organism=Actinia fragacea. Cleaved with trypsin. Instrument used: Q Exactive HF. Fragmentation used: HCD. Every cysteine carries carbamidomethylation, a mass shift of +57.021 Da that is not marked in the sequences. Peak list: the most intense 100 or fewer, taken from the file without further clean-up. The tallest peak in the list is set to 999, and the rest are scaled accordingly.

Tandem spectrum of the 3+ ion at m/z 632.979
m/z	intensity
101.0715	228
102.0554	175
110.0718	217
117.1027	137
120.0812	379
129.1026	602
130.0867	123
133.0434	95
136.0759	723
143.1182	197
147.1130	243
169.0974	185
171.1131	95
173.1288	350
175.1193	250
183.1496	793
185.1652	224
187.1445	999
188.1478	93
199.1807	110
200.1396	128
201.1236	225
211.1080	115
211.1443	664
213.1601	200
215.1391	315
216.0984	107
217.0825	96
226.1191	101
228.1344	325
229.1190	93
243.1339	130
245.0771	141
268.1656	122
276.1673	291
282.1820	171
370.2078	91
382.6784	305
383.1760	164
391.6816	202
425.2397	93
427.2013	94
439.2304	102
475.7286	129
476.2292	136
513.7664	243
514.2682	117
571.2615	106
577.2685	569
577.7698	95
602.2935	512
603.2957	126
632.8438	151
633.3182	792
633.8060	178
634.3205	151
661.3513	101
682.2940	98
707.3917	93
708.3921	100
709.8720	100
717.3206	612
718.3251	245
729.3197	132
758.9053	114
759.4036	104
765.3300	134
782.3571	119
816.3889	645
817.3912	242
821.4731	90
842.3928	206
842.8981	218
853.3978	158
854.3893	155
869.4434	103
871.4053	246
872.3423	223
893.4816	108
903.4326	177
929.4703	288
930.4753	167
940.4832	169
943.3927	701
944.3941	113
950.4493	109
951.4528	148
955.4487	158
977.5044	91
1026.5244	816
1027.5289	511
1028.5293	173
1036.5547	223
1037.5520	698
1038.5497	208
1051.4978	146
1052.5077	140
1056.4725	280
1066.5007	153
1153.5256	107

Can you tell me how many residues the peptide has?
Residue count: 16.

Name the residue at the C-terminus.
It is arginine (R).

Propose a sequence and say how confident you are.
QAYHAQTAPLVDYYTR - 99%

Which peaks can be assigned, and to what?
175.1193 is y(1)+; 276.1673 is y(2)+; 439.2304 is y(3)+; 602.2935 is y(4)+; 717.3206 is y(5)+; 816.3889 is y(6)+; 929.4703 is y(7)+; 1026.5244 is y(8)+; 513.7664 is y(8)++; 571.2615 is b(5)+; 871.4053 is b(8)+; 682.2940 is b(6)-NH3+; 782.3571 is b(7)-H2O+; 391.6816 is b(7)-H2O++; 853.3978 is b(8)-H2O+; 427.2013 is b(8)-H2O++; 950.4493 is b(9)-H2O+; 475.7286 is b(9)-H2O++; 101.0715 is a(1)+; 282.1820 is internal APL; 425.2397 is internal PLVD; 110.0718 is immonium H; 136.0759 is immonium Y; 476.2292 is b(9)-H2O++ isotope; 514.2682 is y(8)++ isotope; 603.2957 is y(4)+ isotope; 718.3251 is y(5)+ isotope; 817.3912 is y(6)+ isotope; 930.4753 is y(7)+ isotope; 1027.5289 is y(8)+ isotope; 1028.5293 is y(8)+ 2nd isotope

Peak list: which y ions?
y1, y2, y3, y4, y5, y6, y7 and y8.

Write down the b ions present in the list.
b5 and b8.

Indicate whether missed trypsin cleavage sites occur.
The peptide contains none.

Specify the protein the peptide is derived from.
Adenylate kinase (LOC116301898, A0A6P8IJK9, Actinia tenebrosa), residues 212 to 227.